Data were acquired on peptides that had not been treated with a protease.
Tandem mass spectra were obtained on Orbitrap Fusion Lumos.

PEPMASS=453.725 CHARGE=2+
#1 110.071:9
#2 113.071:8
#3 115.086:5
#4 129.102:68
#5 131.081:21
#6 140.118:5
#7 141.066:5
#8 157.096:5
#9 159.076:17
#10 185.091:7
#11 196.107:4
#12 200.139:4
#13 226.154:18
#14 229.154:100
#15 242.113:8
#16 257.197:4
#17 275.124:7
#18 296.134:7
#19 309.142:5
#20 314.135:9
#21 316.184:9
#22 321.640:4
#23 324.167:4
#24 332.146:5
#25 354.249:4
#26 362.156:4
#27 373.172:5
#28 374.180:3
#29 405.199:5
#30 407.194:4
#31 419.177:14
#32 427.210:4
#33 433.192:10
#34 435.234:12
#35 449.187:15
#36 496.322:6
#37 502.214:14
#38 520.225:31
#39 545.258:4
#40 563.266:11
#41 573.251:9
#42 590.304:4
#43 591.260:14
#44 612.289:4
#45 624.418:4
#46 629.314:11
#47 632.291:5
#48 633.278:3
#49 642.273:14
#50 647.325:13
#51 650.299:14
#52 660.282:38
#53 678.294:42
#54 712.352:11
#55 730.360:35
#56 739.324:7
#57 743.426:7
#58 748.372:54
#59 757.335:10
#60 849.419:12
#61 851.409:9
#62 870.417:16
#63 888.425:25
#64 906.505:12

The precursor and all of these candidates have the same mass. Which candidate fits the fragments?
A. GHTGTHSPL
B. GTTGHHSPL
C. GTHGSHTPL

The answer is B. How many b and y ions does each candidate match? 7 for A, 11 for B and 6 for C.

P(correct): 99%
Peak identities:
110.071,immonium H
131.081,a2
141.066,b2-18
157.096,int. SP-28
159.076,b2
185.091,int. SP
229.154,y2
242.113,b3-18
275.124,int. HH
296.134,b6^2
316.184,y3
324.167,y6^2
332.146,int. GHH
362.156,int. HHS
419.177,int. GHHS
433.192,int. TGHH
435.234,y4-18
563.266,a6
573.251,b6-18
590.304,y5
591.260,b6
629.314,y6-18
647.325,y6
650.299,a7
660.282,b7-18
678.294,b7
730.360,y7-18
748.372,y7
757.335,b8-18
849.419,y8